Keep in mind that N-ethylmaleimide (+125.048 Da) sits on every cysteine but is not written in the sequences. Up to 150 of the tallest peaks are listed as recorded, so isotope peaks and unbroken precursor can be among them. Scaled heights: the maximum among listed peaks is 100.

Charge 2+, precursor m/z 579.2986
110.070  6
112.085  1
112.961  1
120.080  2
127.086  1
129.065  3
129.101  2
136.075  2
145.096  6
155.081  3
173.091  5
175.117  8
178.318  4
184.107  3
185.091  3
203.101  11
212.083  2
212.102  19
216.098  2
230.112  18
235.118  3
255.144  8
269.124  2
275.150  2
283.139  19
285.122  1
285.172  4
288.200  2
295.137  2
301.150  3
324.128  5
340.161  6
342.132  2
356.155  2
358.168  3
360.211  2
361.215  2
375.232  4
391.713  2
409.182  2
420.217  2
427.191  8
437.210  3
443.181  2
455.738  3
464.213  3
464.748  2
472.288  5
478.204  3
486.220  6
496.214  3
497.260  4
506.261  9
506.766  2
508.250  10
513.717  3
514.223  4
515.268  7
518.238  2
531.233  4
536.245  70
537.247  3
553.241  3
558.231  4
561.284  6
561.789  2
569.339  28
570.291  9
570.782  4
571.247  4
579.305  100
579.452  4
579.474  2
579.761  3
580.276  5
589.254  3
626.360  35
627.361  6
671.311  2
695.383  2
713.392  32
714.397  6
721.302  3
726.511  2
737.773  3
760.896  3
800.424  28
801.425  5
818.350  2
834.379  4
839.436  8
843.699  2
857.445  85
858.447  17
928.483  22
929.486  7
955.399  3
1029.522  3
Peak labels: immonium R-17 = 112.085 | int. GP-28 = 127.086 | b2 = 129.065 | int. AT-28 = 145.096 | int. GP = 155.081 | int. AT = 173.091 | y1 = 175.117 | int. PS = 185.091 | b3-18 = 212.102 | int. AGS = 216.098 | b3 = 230.112 | b4-18 = 283.139 | y2 = 288.200 | b4 = 301.150 | b5-18 = 340.161 | b5 = 358.168 | y3 = 375.232 | y8-18(2+) = 391.713 | y9-18(2+) = 420.217 | b6-18 = 427.191 | y10-18(2+) = 455.738 | y10(2+) = 464.748 | y4 = 472.288 | y11-18(2+) = 506.261 | y11-18(2+) isotope = 506.766 | b7-18 = 514.223 | y11(2+) = 515.268 | y5 = 569.339 | p-18(2+) = 570.291 | p-17(2+) = 570.782 | b8-18 = 571.247 | b8 = 589.254 | y6 = 626.360 | y6 isotope = 627.361 | y7-18 = 695.383 | y7 = 713.392 | y7 isotope = 714.397 | y8 = 800.424 | y8 isotope = 801.425 | y9-18 = 839.436 | y9 = 857.445 | y9 isotope = 858.447 | y10 = 928.483 | y10 isotope = 929.486 | y11 = 1029.522
Proposed peptide: GATAGSSGPPSLR
Reliability: almost certain
Modified residues: none | Elemental formula: C47H80N16O18 | Monoisotopic mass: 1156.5836 Da | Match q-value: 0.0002 | Measured neutral mass: 1156.583 Da

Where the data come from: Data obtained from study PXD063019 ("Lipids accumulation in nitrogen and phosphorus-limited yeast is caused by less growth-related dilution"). Organisms in this study: Yarrowia lipolytica and Rhodotorula toruloides. Sample details: strain: IFO0880; material: cells; method: label-free data-dependent acquisition, Orbitrap Fusion Lumos. Digestion was done with trypsin. Precursors were fragmented using HCD.